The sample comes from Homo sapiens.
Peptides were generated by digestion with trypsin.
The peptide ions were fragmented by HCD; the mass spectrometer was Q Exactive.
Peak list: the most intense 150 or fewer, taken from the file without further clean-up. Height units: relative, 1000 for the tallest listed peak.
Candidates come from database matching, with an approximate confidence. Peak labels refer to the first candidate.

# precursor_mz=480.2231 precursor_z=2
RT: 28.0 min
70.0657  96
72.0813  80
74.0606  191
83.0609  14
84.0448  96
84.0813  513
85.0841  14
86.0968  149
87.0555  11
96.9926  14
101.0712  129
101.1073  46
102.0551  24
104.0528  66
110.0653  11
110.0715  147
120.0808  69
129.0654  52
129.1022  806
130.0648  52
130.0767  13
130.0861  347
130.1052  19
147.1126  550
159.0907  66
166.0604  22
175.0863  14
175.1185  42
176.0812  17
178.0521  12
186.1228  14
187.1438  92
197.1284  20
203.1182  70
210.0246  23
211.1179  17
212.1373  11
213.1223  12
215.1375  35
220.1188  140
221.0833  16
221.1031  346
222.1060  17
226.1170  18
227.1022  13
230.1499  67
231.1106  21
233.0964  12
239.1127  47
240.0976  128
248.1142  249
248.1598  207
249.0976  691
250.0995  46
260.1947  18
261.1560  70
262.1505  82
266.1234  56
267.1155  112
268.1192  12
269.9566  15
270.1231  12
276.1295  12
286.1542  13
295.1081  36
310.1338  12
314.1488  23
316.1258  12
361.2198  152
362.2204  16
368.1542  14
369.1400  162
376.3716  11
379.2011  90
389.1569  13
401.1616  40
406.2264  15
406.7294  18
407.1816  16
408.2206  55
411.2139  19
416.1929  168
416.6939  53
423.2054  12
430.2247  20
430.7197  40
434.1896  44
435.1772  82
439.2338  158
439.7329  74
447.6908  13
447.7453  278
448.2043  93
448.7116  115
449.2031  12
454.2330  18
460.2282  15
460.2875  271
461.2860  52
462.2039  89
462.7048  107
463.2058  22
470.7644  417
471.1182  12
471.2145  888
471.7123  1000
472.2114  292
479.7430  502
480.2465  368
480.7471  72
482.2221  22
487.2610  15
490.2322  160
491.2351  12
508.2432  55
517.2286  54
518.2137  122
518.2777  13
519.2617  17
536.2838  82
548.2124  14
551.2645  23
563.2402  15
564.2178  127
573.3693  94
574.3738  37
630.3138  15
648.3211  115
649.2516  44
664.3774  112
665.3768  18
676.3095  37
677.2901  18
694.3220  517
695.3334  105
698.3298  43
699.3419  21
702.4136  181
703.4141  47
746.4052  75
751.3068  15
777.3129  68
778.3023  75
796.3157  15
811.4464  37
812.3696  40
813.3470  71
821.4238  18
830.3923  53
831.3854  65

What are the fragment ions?
y1 +K 147.1126; y2 +T 248.1598; y3 +M 379.2011; y4 +T[Formyl] 508.2432; y5 +W 694.3220; y6 +H 831.3854; y6++ 416.1929; b2 +QH 266.1234; y1-H2O 129.1022; y1-NH3 130.0861; y2-H2O 230.1499; y4-H2O 490.2322; y5-H2O 676.3095; y5-NH3 677.2901; b2-H2O 248.1142; b2-NH3 249.0976; b3-H2O 434.1896; b3-NH3 435.1772; b4-H2O 563.2402; b4-NH3 564.2178; b6-NH3 796.3157; a1 101.0712; prec-H2O++ 471.2145; prec-NH3++ 471.7123; internal MT 233.0964; internal WT[Formyl]MT 548.2124; immonium T 74.0606; immonium Q-NH3 84.0448; immonium K-NH3 84.0813; immonium K 101.1073; immonium M 104.0528; immonium H 110.0715; immonium W 159.0907; immonium K-NH3 M+1 85.0841; b2-NH3 M+1 250.0995; y6++ M+1 416.6939; prec-NH3++ M+1 472.2114; y4-H2O M+1 491.2351

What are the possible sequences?
1. QHWT[Formyl]MTK	90%

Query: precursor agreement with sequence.
The computed m/z is 480.2238; the error is therefore -1.5 ppm.

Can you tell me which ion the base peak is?
You are looking at prec-NH3++ at m/z 471.7123, which corresponds to the whole peptide after loss of ammonia.

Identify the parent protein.
Transcription intermediary factor 1-beta (TRIM28, Q13263), residues 331 to 337.

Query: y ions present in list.
y1, y2, y3, y4, y5 and y6.